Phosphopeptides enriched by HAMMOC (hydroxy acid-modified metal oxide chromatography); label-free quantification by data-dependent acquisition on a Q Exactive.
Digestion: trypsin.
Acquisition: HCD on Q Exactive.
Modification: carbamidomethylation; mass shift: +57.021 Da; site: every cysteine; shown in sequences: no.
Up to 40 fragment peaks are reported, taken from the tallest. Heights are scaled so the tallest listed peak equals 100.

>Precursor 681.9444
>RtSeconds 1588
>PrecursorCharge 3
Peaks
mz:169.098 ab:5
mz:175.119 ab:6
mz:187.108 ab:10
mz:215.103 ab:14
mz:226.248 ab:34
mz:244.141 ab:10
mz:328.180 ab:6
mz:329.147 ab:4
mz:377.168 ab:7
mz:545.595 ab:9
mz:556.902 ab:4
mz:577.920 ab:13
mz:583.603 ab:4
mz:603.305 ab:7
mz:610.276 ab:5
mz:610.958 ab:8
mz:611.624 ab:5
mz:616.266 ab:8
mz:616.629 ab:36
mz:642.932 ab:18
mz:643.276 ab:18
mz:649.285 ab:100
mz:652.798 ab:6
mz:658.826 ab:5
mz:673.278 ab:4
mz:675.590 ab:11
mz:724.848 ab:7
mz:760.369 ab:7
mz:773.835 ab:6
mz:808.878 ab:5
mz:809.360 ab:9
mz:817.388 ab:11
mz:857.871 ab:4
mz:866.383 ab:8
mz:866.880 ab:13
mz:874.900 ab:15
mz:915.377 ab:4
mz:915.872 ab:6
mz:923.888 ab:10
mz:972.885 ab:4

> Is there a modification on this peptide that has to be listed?
Yes, it has phosphorylation on S13 and phosphorylation on S16.

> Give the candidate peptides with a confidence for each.
VDNADQHANLDDS(+79.97)VKS(+79.97)R - 99%

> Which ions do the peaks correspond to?
175.119 (y1), 187.108 (a2), 215.103 (b2), 244.141 (y2-H3PO4), 329.147 (b3), 377.168 (y6-H3PO4++), 643.276 (b6), 649.285 (parent-H3PO4+++), 773.835 (y13-H3PO4++), 809.360 (y14-H3PO4++), 866.383 (y15-H3PO4++), 866.880 (y15-H3PO4++ 13C), 915.377 (y15++), 915.872 (y15++ 13C), 923.888 (y16-H3PO4++), 972.885 (y16++)

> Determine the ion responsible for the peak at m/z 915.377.
Peak m/z 915.377 -> y15++: the last 15 residues (NADQHANLDDSVKSR), charge 2+.

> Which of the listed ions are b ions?
b2, b3 and b6.